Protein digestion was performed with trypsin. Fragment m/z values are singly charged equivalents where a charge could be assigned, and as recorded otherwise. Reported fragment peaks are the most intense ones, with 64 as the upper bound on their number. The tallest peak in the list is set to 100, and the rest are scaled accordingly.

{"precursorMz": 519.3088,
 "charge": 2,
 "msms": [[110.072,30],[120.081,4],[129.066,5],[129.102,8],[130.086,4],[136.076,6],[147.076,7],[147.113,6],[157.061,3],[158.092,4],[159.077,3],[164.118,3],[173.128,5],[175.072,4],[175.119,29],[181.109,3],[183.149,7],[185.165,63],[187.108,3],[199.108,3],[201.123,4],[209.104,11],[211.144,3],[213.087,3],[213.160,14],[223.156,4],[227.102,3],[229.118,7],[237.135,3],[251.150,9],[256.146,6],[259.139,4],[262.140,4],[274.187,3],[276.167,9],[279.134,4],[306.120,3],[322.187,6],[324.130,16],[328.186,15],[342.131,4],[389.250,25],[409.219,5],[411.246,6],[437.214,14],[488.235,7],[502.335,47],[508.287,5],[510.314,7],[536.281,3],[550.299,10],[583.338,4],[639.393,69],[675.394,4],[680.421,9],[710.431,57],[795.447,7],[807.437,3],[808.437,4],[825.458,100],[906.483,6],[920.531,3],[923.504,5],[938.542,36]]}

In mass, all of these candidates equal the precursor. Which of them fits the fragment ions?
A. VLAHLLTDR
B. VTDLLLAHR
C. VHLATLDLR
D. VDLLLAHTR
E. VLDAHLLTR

E, peptide VLDAHLLTR. b and y ions that find a matching peak: 4 for A, 3 for B, 3 for C, 5 for D and 11 for E.

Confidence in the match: high
Fragment matches:
mz,ion
110.07,Imm-H
158.09,y1-NH3
175.12,y1
181.11,int. AH-CO
185.17,a2
201.12,int. LD-CO
209.10,int. AH
213.16,b2
223.16,int. HL-CO
229.12,int. LD
251.15,int. HL
259.14,y2-NH3
276.17,y2
322.19,int. AHL
324.13,int. DAH
328.19,b3
389.25,y3
437.21,int. LDAH
502.34,y4
508.29,a5
536.28,b5
639.39,y5
710.43,y6
808.44,y7-NH3
825.46,y7
920.53,y8-H2O
938.54,y8